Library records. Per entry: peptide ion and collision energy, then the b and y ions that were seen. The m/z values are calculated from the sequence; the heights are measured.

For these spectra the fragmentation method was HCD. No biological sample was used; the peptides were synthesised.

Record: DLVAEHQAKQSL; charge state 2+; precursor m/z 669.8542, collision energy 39
m/z 110.071 h 24 ann immonium H
m/z 132.102 h 17 ann y_1
m/z 219.134 h 18 ann y_2
m/z 229.118 h 100 ann b_2
m/z 328.187 h 38 ann b_3
m/z 347.193 h 4 ann y_3
m/z 399.224 h 8 ann b_4
m/z 406.225 h 4 ann y_7 2+
m/z 475.287 h 9 ann y_4
m/z 506.265 h 2 ann y_9 2+
m/z 528.266 h 3 ann b_5
m/z 546.325 h 8 ann y_5
m/z 555.799 h 1 ann y_10 2+
m/z 560.791 h 1 ann b_10 2+
m/z 604.307 h 1 ann b_11 2+
m/z 612.341 h 1 ann y_11 2+
m/z 665.325 h 16 ann b_6
m/z 674.383 h 3 ann y_6
m/z 793.384 h 16 ann b_7
m/z 811.442 h 7 ann y_7
m/z 864.421 h 8 ann b_8
m/z 940.485 h 2 ann y_8
m/z 992.516 h 3 ann b_9
m/z 1011.522 h 4 ann y_9
m/z 1110.590 h 2 ann y_10

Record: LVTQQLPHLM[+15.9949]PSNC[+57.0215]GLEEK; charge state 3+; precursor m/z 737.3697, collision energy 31
m/z 147.113 h 16 ann y_1
m/z 213.160 h 72 ann b_2
m/z 276.155 h 17 ann y_2
m/z 314.207 h 11 ann b_3
m/z 405.198 h 11 ann y_3
m/z 442.266 h 2 ann b_4
m/z 517.235 h 8 ann y_9 2+
m/z 570.325 h 6 ann b_5
m/z 575.304 h 7 ann y_5
m/z 715.824 h 20 ann y_12 2+
m/z 735.334 h 7 ann y_6
m/z 764.350 h 91 ann y_13 2+
m/z 820.892 h 28 ann y_14 2+
m/z 849.377 h 7 ann y_7
m/z 884.921 h 32 ann y_15 2+
m/z 936.409 h 5 ann y_8
m/z 948.951 h 12 ann y_16 2+
m/z 967.977 h 40 ann b_17 2+
m/z 999.475 h 100 ann y_17 2+
m/z 1032.498 h 8 ann b_18 2+
m/z 1033.462 h 57 ann y_9
m/z 1049.009 h 7 ann y_18 2+
m/z 1180.497 h 13 ann y_10
m/z 1293.581 h 9 ann y_11
m/z 1527.693 h 20 ann y_13

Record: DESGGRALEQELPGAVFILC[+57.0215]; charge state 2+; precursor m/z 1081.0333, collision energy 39
m/z 179.048 h 100 ann y_1
m/z 245.077 h 10 ann b_2
m/z 292.133 h 64 ann y_2
m/z 332.109 h 3 ann b_3
m/z 405.217 h 2 ann y_3
m/z 522.241 h 10 ann b_10 2+
m/z 586.763 h 25 ann b_11 2+
m/z 602.253 h 9 ann b_6
m/z 643.305 h 4 ann b_12 2+
m/z 673.290 h 3 ann b_7
m/z 720.342 h 3 ann b_14 2+
m/z 755.860 h 4 ann b_15 2+
m/z 786.374 h 10 ann b_8
m/z 876.465 h 3 ann y_8
m/z 915.417 h 28 ann b_9
m/z 1043.475 h 14 ann b_10
m/z 1172.518 h 97 ann b_11
m/z 1285.602 h 81 ann b_12
m/z 1439.676 h 7 ann b_14
m/z 1510.713 h 11 ann b_15
m/z 1609.782 h 7 ann b_16
m/z 1756.850 h 6 ann b_17

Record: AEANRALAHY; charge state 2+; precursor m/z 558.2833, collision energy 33
m/z 182.081 h 3 ann y_1
m/z 201.087 h 7 ann b_2
m/z 271.638 h 1 ann b_5 2+
m/z 272.124 h 1 ann b_3
m/z 307.156 h 1 ann b_6 2+
m/z 319.140 h 29 ann y_2
m/z 363.698 h 2 ann b_7 2+
m/z 390.177 h 7 ann y_3
m/z 399.217 h 1 ann b_8 2+
m/z 422.725 h 1 ann y_7 2+
m/z 458.243 h 9 ann y_8 2+
m/z 467.746 h 20 ann b_9 2+
m/z 503.261 h 1 ann y_4
m/z 522.765 h 4 ann y_9 2+
m/z 542.268 h 4 ann b_5
m/z 574.298 h 2 ann y_5
m/z 613.305 h 5 ann b_6
m/z 726.389 h 20 ann b_7
m/z 730.399 h 1 ann y_6
m/z 797.426 h 100 ann b_8
m/z 844.442 h 3 ann y_7
m/z 915.480 h 8 ann y_8
m/z 934.485 h 5 ann b_9
m/z 1044.522 h 1 ann y_9

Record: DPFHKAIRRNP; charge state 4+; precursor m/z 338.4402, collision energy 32
m/z 116.071 h 16 ann y_1
m/z 213.087 h 36 ann b_2
m/z 285.515 h 2 ann y_7 3+
m/z 328.204 h 12 ann y_5 2+
m/z 331.202 h 87 ann y_8 3+
m/z 363.722 h 74 ann y_6 2+
m/z 374.549 h 9 ann b_9 3+
m/z 380.225 h 61 ann y_9 3+
m/z 386.215 h 3 ann y_3
m/z 412.576 h 15 ann y_10 3+
m/z 427.770 h 100 ann y_7 2+
m/z 483.269 h 2 ann b_8 2+
m/z 496.299 h 89 ann y_8 2+
m/z 561.320 h 12 ann b_9 2+
m/z 569.833 h 62 ann y_9 2+

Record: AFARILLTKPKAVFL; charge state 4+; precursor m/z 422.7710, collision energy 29
m/z 132.102 h 100 ann y_1
m/z 219.113 h 23 ann b_2
m/z 223.629 h 5 ann b_4 2+
m/z 279.170 h 46 ann y_2
m/z 280.171 h 9 ann b_5 2+
m/z 290.150 h 1 ann b_3
m/z 336.713 h 6 ann b_6 2+
m/z 337.715 h 9 ann y_6 2+
m/z 378.239 h 1 ann y_3
m/z 393.255 h 2 ann b_7 2+
m/z 401.763 h 1 ann y_7 2+
m/z 443.779 h 2 ann b_8 2+
m/z 446.251 h 15 ann b_4
m/z 452.287 h 2 ann y_8 2+
m/z 466.978 h 1 ann y_12 3+
m/z 470.638 h 2 ann b_13 3+
m/z 490.657 h 30 ann y_13 3+
m/z 508.829 h 4 ann y_9 2+
m/z 519.661 h 1 ann b_14 3+
m/z 539.680 h 18 ann y_14 3+
m/z 556.353 h 2 ann b_10 2+
m/z 559.335 h 20 ann b_5
m/z 565.371 h 2 ann y_10 2+
m/z 577.371 h 3 ann y_5
m/z 620.400 h 16 ann b_11 2+
m/z 621.913 h 1 ann y_11 2+
m/z 672.419 h 31 ann b_6
m/z 674.424 h 31 ann y_6
m/z 705.453 h 10 ann b_13 2+
m/z 735.482 h 1 ann y_13 2+
m/z 785.503 h 15 ann b_7
m/z 802.519 h 3 ann y_7
m/z 886.551 h 14 ann b_8
m/z 903.566 h 5 ann y_8
m/z 1014.646 h 5 ann b_9
m/z 1016.650 h 1 ann y_9

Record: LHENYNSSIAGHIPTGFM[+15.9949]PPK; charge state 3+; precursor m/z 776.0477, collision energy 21
m/z 251.150 h 40 ann b_2
m/z 341.218 h 12 ann y_3
m/z 380.193 h 11 ann b_3
m/z 445.726 h 3 ann y_8 2+
m/z 494.236 h 2 ann b_4
m/z 570.797 h 4 ann y_10 2+
m/z 599.308 h 4 ann y_11 2+
m/z 634.826 h 3 ann y_12 2+
m/z 635.322 h 3 ann y_5
m/z 657.299 h 3 ann b_5
m/z 662.307 h 49 ann b_12 2+
m/z 692.344 h 1 ann y_6
m/z 718.849 h 100 ann b_13 2+
m/z 835.422 h 4 ann y_16 2+
m/z 890.444 h 73 ann y_8
m/z 916.954 h 3 ann y_17 2+
m/z 919.945 h 1 ann b_17 2+
m/z 945.406 h 2 ann b_8
m/z 973.975 h 12 ann y_18 2+
m/z 993.462 h 10 ann b_18 2+
m/z 1003.528 h 6 ann y_9
m/z 1038.496 h 50 ann y_19 2+
m/z 1058.490 h 2 ann b_9
m/z 1129.527 h 3 ann b_10
m/z 1186.549 h 6 ann b_11
m/z 1197.609 h 3 ann y_11
m/z 1436.692 h 1 ann b_13

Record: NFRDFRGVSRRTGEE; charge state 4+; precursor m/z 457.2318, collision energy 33
m/z 148.060 h 3 ann y_1
m/z 262.119 h 1 ann b_2
m/z 277.103 h 1 ann y_2
m/z 311.830 h 1 ann y_8 3+
m/z 382.871 h 4 ann y_10 3+
m/z 412.551 h 1 ann b_10 3+
m/z 417.707 h 1 ann y_7 2+
m/z 418.220 h 2 ann b_3
m/z 418.712 h 1 ann b_6 2+
m/z 431.893 h 100 ann y_11 3+
m/z 447.222 h 1 ann b_7 2+
m/z 467.241 h 1 ann y_8 2+
m/z 470.236 h 1 ann y_12 3+
m/z 495.752 h 4 ann y_9 2+
m/z 496.757 h 1 ann b_8 2+
m/z 517.275 h 1 ann b_13 3+
m/z 522.269 h 1 ann y_13 3+
m/z 533.247 h 28 ann b_4
m/z 540.273 h 1 ann b_9 2+
m/z 560.289 h 1 ann b_14 3+
m/z 571.292 h 1 ann y_14 3+
m/z 591.273 h 1 ann y_5

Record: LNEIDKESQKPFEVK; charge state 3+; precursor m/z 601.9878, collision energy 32
m/z 147.113 h 35 ann y_1
m/z 228.134 h 67 ann b_2
m/z 246.181 h 67 ann y_2
m/z 310.176 h 7 ann y_5 2+
m/z 357.177 h 47 ann b_3
m/z 374.224 h 3 ann y_6 2+
m/z 375.224 h 8 ann y_3
m/z 465.232 h 1 ann b_8 2+
m/z 470.261 h 4 ann b_4
m/z 481.769 h 9 ann y_8 2+
m/z 522.292 h 7 ann y_4
m/z 546.290 h 6 ann y_9 2+
m/z 585.288 h 5 ann b_5
m/z 593.309 h 2 ann b_10 2+
m/z 610.338 h 33 ann y_10 2+
m/z 619.345 h 100 ann y_5
m/z 641.836 h 1 ann b_11 2+
m/z 667.851 h 53 ann y_11 2+
m/z 724.393 h 60 ann y_12 2+
m/z 747.440 h 19 ann y_6
m/z 779.891 h 36 ann b_13 2+
m/z 788.914 h 80 ann y_13 2+
m/z 829.425 h 14 ann b_14 2+
m/z 842.425 h 8 ann b_7
m/z 845.936 h 81 ann y_14 2+
m/z 875.499 h 7 ann y_7
m/z 929.457 h 4 ann b_8
m/z 962.531 h 25 ann y_8
m/z 1057.516 h 6 ann b_9
m/z 1091.573 h 18 ann y_9
m/z 1185.611 h 3 ann b_10
m/z 1219.668 h 4 ann y_10
m/z 1334.695 h 9 ann y_11